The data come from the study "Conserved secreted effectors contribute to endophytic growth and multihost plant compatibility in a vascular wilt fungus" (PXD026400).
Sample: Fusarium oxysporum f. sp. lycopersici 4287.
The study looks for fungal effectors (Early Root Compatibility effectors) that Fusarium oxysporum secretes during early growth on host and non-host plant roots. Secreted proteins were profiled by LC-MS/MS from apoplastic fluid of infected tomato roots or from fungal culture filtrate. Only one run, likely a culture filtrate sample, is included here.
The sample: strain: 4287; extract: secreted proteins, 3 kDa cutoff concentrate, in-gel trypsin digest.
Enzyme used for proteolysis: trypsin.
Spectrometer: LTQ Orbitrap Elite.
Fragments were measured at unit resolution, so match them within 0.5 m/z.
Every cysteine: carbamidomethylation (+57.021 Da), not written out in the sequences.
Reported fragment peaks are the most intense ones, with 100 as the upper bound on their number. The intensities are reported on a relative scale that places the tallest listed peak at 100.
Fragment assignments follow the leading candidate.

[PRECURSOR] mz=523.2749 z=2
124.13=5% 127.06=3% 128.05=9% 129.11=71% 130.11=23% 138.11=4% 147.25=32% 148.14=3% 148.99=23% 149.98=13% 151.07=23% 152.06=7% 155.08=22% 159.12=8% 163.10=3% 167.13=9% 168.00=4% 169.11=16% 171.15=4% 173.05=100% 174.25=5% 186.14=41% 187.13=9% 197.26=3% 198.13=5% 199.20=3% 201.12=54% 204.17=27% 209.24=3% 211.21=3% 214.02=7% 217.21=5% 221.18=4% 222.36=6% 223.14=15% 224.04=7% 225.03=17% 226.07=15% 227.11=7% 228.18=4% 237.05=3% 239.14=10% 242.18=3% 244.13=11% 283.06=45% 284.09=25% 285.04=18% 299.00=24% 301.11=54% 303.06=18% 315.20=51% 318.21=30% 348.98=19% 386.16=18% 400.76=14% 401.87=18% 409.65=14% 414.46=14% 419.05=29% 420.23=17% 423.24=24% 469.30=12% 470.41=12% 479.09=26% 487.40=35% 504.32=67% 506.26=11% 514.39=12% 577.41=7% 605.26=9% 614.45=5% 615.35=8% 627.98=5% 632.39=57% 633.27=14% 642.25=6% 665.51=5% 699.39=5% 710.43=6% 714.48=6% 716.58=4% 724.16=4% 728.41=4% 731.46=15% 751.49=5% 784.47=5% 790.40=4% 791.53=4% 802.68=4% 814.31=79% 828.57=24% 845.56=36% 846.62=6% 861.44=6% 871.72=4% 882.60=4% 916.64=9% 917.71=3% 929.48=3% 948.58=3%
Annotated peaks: 147.25 = y1+ +K, 204.17 = y2+ +G, 318.21 = y3+ +N, 504.32 = y4+ +W, 632.39 = y5+ +K, 731.46 = y6+ +V, 845.56 = y7+ +N, 423.24 = y7++, 201.12 = b2+ +AE, 315.20 = b3+ +N, 728.41 = b6+ +VKW, 129.11 = y1-H2O+, 186.14 = y2-H2O+, 615.35 = y5-NH3+, 714.48 = y6-NH3+, 710.43 = b6-H2O+, 173.05 = a2+, 514.39 = p-H2O++, 159.12 = imm W, 633.27 = y5+ 13C, 846.62 = y7+ 13C
Likeliest peptide: AENVKWNGK, 0.99
PTMs: none
Molecular formula: C46H72N14O14
Mass error: +0.0 ppm
Bond coverage: 7 of 8
Protein's organism: Fusarium oxysporum
Neutral mass: 1044.535 Da
Order not shown by the fragments: A1-E2